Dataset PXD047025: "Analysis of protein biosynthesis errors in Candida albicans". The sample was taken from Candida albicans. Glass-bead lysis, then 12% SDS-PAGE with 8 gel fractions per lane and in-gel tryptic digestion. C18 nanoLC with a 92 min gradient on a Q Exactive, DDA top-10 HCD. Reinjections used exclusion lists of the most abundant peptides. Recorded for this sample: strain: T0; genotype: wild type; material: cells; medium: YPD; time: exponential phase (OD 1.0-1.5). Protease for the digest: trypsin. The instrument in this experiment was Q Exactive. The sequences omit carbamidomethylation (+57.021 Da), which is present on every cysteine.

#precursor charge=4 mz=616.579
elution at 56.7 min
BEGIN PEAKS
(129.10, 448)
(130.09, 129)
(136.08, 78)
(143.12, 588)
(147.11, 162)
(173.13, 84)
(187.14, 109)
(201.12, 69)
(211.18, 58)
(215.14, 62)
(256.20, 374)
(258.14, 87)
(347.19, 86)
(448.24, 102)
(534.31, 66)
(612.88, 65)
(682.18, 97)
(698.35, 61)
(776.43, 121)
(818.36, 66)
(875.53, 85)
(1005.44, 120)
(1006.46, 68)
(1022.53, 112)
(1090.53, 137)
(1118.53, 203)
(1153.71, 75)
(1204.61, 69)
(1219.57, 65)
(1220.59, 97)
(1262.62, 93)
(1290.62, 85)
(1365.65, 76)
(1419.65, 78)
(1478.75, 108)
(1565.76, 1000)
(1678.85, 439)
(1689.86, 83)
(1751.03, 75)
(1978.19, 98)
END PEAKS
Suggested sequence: MSSHIFDLKEGETLSFKGPIVK
Estimated probability: 0.60
Alternatives: none
Observed mass: 2462.287 Da
Ion assignments:
129.10: y1-H2O
130.09: y1-NH3
147.11: y1
818.36: b7
875.53: y8